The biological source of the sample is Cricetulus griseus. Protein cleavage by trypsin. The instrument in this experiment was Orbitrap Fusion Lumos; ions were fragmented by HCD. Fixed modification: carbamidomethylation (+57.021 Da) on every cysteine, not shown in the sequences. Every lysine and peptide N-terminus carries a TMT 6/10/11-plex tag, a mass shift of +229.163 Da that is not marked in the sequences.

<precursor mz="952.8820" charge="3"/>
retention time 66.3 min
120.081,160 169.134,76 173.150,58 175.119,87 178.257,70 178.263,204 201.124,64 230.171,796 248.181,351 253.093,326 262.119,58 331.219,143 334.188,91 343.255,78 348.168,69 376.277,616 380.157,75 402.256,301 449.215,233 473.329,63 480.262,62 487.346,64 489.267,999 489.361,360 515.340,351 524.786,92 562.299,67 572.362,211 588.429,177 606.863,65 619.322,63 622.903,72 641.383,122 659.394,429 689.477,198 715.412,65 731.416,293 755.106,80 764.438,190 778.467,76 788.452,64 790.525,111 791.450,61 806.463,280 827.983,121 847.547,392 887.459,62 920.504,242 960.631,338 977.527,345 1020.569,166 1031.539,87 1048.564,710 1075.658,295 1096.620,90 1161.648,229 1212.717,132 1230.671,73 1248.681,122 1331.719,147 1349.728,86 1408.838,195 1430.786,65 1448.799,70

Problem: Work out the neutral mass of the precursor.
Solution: First m/z − 1.00728, then × 3: 2855.624 Da.

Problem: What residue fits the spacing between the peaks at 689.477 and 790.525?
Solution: The difference is 101.048, which corresponds to threonine (T), residue mass 101.048.

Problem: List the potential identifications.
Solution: TAIGSFNGALSTVPVHDLGTTVIK
Posterior probability: 0.99
Alternatives: none

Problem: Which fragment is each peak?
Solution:
immonium F: 120.081
LS internal: 201.124
whole tag: 230.171
HD internal: 253.093
FN internal: 262.119
b1: 331.219
PVH internal: 334.188
y1: 376.277
b2: 402.256
PVHD internal: 449.215
a3: 487.346
y2: 489.361
b3: 515.340
PVHDL internal: 562.299
b4: 572.362
y3: 588.429
y9^2: 606.863
PVHDLG internal: 619.322
b5-H2O: 641.383
b5: 659.394
y4: 689.477
a6: 778.467
b6-H2O: 788.452
y5: 790.525
b6: 806.463
y6: 847.547
b7: 920.504
y7: 960.631
b8: 977.527
a9: 1020.569
b9-NH3: 1031.539
b9: 1048.564
y8: 1075.658
b10: 1161.648
y9: 1212.717
b11-H2O: 1230.671
b11: 1248.681
b12-H2O: 1331.719
b12: 1349.728
y11: 1408.838
b13-H2O: 1430.786
b13: 1448.799